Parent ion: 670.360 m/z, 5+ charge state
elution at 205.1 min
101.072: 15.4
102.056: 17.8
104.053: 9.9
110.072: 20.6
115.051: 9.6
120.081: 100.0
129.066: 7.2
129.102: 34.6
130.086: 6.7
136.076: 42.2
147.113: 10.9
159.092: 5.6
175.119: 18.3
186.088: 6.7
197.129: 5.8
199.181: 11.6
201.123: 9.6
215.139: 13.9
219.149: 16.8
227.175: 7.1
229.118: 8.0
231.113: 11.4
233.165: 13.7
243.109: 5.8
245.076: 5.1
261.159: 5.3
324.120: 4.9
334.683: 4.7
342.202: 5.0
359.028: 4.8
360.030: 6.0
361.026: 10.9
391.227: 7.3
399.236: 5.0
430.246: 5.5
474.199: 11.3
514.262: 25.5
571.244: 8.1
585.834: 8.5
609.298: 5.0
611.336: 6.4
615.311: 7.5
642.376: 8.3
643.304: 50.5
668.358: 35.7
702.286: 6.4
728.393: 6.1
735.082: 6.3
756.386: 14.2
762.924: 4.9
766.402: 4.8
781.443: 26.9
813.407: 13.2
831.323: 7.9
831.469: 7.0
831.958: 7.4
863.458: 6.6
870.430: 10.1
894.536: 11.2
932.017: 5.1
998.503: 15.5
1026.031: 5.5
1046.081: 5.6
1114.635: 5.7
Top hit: RLEDELGGQFLDLSLHDTVTTLILGGHNKR
How sure: 99%
Mods: none; Molecular formula: C146H239N43O47; Calculated mass: 3346.7634 Da; Intensity explained: 63%; Cleavages seen: 13 of 29; From protein: Vacuolar protein sorting-associated protein 16 homolog (VPS16, Q9H269); Position in protein: 682-711
Ions assigned: 101.072 [immonium Q] | 102.056 [immonium E] | 110.072 [immonium H] | 115.051 [int(GG)] | 120.081 [immonium F] | 175.119 [y1] | 186.088 [int(GQ)] | 197.129 [int(TL-H2O)] | 199.181 [int(LI-CO)] | 201.123 [int(LS)] | 215.139 [int(TL)] | 227.175 [int(LI)] | 229.118 [int(LD)] | 233.165 [int(FL-CO)] | 243.109 [int(GGQ)] | 245.076 [int(ED)] | 261.159 [int(FL)] | 334.683 [y6²⁺] | 342.202 [int(LDL)] | 391.227 [y7²⁺] | 399.236 [b3] | 514.262 [b4] | 611.336 [y5] | 615.311 [a5] | 643.304 [b5] | 668.358 [y6] | 728.393 [a6] | 735.082 [y20³⁺] | 756.386 [b6] | 762.924 [y14²⁺] | 781.443 [y7] | 813.407 [b7] | 870.430 [b8] | 894.536 [y8]

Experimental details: Sample species: Homo sapiens. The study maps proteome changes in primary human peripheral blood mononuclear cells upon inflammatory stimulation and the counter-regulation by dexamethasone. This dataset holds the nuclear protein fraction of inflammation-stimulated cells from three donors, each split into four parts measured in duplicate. Recorded for this sample: material: peripheral blood mononuclear cells; treatment: inflammatory stimulation; extract: nuclear proteins; method: Q Exactive LC-MS/MS. Protease used: trypsin. Fragmentation technique: HCD.